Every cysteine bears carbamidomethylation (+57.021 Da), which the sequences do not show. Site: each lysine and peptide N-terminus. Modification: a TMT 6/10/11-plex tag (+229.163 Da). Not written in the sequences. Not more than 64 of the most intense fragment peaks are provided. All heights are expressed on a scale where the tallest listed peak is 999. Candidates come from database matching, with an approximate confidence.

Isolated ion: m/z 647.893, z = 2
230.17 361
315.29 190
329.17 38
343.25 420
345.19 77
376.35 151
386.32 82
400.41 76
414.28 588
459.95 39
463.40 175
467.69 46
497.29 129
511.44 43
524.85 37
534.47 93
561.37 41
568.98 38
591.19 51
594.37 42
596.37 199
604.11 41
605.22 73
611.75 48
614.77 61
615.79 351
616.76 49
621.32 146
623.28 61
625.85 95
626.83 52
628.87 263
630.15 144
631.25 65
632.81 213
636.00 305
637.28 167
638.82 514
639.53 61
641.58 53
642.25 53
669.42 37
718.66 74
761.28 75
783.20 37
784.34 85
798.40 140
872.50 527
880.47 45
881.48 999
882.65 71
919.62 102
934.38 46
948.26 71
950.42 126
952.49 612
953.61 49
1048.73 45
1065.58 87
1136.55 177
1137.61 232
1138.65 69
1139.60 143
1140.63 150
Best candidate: IAPYSASK - very high, 99%
Modified residues: only the fixed ones
Formula: C54[13C]8H101N11[15N]2O16
Intensity explained: 45%
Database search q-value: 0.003
Source protein: 11-beta-hydroxysteroid dehydrogenase 1 (Hsd11b1, P50172)
Position in protein: 180-187
Protein's organism: Mus musculus
Observed mass: 1293.771 Da
Order not fixed by the main ion series: none
Assignments: a1 = 315.29 | b1 = 343.25 | y1 = 376.35 | a2 = 386.32 | b2 = 414.28 | y2 = 463.40 | b3 = 511.44 | y3 = 534.47 | y4 = 621.32 | prec-H2O++ = 638.82 | b5 = 761.28 | y5 = 784.34 | y6 = 881.48 | y6 M+1 = 882.65 | b7 = 919.62 | y7 = 952.49 | y7 M+1 = 953.61

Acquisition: The sample originates from Mus musculus. Digest: trypsin. MS2 spectra: CID, acquired on Orbitrap Fusion Lumos. Fragment m/z values are accurate only to about 0.5.